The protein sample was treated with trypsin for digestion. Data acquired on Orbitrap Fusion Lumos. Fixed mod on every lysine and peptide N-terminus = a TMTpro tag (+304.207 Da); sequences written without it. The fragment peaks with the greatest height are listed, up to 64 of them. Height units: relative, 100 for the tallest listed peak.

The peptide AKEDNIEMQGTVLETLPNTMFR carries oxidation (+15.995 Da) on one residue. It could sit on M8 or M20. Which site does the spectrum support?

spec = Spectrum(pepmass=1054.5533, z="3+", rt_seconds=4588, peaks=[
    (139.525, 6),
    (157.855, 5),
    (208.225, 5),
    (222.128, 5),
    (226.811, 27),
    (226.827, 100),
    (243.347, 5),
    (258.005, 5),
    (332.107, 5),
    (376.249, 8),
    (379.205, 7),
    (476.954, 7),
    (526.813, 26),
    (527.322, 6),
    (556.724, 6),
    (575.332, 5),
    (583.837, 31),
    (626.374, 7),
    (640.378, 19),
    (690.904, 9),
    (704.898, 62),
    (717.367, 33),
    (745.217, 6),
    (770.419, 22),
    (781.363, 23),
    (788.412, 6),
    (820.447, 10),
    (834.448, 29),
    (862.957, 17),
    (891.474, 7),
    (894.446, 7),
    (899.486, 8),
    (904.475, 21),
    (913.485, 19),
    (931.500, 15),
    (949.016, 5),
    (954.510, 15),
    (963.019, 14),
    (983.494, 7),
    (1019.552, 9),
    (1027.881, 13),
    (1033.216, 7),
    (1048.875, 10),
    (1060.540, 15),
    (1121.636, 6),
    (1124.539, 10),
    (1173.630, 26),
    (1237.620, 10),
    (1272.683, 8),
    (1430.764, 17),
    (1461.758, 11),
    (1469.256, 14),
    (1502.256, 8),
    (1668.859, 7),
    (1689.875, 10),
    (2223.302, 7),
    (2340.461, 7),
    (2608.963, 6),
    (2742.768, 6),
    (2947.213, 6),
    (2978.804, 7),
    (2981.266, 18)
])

The position is M20, as in AKEDNIEMQGTVLETLPNTM[Oxidation]FR. Agreement with b8++ at 770.419, y6 at 781.363 and b9++ at 834.448 is found for M20 but not for M8.

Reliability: 99%
Ions assigned: [(376.249, "b1"), (526.813, "b4++"), (583.837, "b5++"), (640.378, "b6++"), (704.898, "b7++"), (717.367, "y6-CH4SO"), (770.419, "b8++"), (781.363, "y6"), (834.448, "b9++"), (862.957, "b10++"), (894.446, "y7"), (904.475, "b11-H2O++"), (913.485, "b11++"), (931.500, "y8-CH4SO"), (954.510, "b12-NH3++"), (963.019, "b12++"), (1019.552, "b13++"), (1033.216, "p-CH4SO+++"), (1048.875, "p-NH3+++"), (1060.540, "y9-CH4SO"), (1124.539, "y9"), (1173.630, "y10-CH4SO"), (1237.620, "y10"), (1272.683, "y11-CH4SO"), (1430.764, "y13-CH4SO")]